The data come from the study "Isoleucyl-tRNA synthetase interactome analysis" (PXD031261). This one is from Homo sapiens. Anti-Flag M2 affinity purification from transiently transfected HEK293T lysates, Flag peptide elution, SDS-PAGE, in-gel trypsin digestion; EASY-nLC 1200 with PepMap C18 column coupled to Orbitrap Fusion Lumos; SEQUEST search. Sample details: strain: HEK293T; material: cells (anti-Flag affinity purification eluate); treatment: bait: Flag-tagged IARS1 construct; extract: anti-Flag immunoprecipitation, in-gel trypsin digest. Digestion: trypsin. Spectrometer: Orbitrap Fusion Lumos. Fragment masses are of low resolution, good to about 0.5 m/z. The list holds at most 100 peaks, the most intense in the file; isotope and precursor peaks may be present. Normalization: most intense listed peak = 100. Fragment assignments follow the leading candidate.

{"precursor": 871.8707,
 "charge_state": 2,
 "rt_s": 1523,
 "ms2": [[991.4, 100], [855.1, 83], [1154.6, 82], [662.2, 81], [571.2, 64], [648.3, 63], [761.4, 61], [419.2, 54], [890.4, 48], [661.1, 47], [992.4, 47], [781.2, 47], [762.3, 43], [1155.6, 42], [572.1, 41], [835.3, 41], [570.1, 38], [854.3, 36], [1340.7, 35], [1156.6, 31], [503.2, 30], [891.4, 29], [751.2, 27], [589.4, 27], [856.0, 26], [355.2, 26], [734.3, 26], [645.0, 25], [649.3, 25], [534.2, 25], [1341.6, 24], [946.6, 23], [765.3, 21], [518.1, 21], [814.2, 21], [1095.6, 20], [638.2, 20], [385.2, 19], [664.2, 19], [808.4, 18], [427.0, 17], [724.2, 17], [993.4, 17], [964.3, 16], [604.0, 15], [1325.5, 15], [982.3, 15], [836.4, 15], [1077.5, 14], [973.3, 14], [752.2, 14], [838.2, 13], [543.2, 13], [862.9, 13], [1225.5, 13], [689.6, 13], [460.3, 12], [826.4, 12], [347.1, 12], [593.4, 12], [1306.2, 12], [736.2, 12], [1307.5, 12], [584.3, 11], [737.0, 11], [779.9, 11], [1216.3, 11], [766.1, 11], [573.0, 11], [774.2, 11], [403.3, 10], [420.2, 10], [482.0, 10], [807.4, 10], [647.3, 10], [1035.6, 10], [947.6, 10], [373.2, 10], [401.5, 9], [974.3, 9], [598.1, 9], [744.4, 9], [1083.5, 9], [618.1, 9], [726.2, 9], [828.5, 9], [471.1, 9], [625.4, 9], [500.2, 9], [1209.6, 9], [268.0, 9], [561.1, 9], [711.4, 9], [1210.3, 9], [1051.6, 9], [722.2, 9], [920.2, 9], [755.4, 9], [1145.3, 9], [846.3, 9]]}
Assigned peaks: [(419.2, "y3 +PM[+15.9949]R"), (534.2, "y4 +D"), (648.3, "y5 +N"), (761.4, "y6 +L"), (890.4, "y7 +E"), (991.4, "y8 +T"), (1154.6, "y9 +Y"), (1225.5, "y10 +A"), (1340.7, "y11 +N[+0.9840]"), (807.4, "y13(2+) +IC[+57.0215]"), (403.3, "b3 +EIC[+57.0215]"), (589.4, "b5 +N[+0.9840]A"), (1095.6, "b9"), (1209.6, "b10 +N"), (744.4, "y6-NH3"), (385.2, "b3-H2O"), (500.2, "b4-H2O"), (571.2, "b5-H2O"), (734.3, "b6-H2O"), (1077.5, "b9-H2O"), (862.9, "prec-H2O(2+)"), (420.2, "y3 M+1"), (649.3, "y5 M+1"), (891.4, "y7 M+1"), (992.4, "y8 M+1"), (1155.6, "y9 M+1"), (1341.6, "y11 M+1")]
Candidates, best first:
1) EIC[+57.0215]N[+0.9840]AYTELNDPM[+15.9949]R | high
Modifications: carbamidomethylation on C3, deamidation on N4 and oxidation on M13
Theoretical neutral mass: 1741.7287 Da
Backbone bonds with an ion: 10 of 13
Taxon: Homo sapiens
Observed mass: 1741.727 Da
Residues whose order the peaks leave open: I2-C3, P12-R14